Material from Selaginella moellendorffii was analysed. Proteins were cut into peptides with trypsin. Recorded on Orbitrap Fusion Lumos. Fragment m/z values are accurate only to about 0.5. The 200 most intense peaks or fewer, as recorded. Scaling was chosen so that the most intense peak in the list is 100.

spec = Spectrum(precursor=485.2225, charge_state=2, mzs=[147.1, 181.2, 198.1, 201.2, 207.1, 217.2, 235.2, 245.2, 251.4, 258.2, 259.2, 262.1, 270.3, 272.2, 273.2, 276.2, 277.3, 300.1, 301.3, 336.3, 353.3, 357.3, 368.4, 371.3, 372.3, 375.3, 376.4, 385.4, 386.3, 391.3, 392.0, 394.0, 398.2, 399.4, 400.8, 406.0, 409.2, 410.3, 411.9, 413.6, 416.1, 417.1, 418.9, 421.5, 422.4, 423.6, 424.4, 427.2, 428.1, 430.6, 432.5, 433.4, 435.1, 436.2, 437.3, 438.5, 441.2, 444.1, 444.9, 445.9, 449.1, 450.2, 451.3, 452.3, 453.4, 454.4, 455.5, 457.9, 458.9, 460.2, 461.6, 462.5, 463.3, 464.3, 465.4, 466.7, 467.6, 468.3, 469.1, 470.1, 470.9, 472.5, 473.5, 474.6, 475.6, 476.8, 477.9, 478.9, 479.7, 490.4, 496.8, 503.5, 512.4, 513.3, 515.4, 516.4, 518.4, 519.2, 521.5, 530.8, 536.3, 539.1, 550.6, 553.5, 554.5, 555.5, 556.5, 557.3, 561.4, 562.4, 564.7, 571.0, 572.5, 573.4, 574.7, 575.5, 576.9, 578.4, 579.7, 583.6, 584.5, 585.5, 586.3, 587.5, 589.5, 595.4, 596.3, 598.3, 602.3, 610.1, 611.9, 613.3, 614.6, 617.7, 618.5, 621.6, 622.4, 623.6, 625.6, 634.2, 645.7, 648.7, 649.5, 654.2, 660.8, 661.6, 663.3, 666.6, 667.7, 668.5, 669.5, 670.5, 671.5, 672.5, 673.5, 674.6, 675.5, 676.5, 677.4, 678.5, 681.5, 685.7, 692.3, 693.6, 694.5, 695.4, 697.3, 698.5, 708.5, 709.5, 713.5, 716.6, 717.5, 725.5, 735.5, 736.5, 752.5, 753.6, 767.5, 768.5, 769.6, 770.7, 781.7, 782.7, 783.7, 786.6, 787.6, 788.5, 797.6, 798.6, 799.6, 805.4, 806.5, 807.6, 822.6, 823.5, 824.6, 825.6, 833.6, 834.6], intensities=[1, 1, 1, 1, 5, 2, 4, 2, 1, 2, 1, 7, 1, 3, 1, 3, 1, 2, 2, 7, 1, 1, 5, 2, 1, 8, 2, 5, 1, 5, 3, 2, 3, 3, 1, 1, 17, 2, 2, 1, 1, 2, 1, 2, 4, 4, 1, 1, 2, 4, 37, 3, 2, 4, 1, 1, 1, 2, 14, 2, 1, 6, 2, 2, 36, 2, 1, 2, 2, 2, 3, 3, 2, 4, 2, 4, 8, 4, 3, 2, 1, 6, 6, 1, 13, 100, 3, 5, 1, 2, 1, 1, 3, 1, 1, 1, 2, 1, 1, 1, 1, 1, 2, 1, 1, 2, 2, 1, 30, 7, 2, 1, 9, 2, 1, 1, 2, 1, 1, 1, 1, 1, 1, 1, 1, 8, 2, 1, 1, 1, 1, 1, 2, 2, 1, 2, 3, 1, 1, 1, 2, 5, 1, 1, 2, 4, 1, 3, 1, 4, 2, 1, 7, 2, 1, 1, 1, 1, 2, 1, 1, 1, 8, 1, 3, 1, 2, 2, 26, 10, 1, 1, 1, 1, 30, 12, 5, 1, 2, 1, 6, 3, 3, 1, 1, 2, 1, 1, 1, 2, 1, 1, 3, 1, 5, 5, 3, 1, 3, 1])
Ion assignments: 276.2 is y2, 375.3 is y3, 561.4 is y5, 708.5 is y6, 262.1 is b2, 409.2 is b3, 595.4 is b5, 694.5 is b6, 391.3 is b3-H2O, 677.4 is b6-NH3, 376.4 is y3 13C, 410.3 is b3 13C, 562.4 is y5 13C, 596.3 is b5 13C, 678.5 is b6-NH3 13C, 695.4 is b6 13C, 709.5 is y6 13C
Candidate peptides: {"M[Oxidation]NFADVEK": 0.99}
Modified residues: oxidation on M1; Calculated mass: 968.4273 Da; Error: +3.2 ppm; Matched intensity: 18%; Backbone bonds with an ion: 4 of 7; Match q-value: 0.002